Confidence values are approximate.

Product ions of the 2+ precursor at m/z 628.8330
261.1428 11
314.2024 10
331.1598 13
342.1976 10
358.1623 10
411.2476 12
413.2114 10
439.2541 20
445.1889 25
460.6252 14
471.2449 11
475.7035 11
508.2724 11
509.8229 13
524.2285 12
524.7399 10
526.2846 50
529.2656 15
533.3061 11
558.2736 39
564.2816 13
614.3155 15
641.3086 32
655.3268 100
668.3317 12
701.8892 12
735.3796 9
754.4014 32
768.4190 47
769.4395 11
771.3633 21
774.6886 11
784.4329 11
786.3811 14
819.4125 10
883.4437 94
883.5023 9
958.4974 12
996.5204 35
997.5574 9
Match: IDPISDLEIIE (prob. 75%) / IDPLSDLEIIE (prob. 25%)
Mass alone cannot separate the I and L versions.
Annotation, taking the likeliest candidate: 655.3268 [int. PISDLE] | 883.4437 [b8] | 526.2846 [b5] | 996.5204 [b9] | 754.4014 [b7] | 641.3086 [b6] | 445.1889 [int. SDLE] | 439.2541 [b4] | 471.2449 [int. DLEI] | 508.2724 [b5-H2O] | 261.1428 [y2] | 358.1623 [int. DLE]

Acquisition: Sample species: Caulobacter vibrioides NA1000. Experimental condition: strain: NA1000; medium: PYE. Digestion protease: trypsin. Instrument | timsTOF Pro.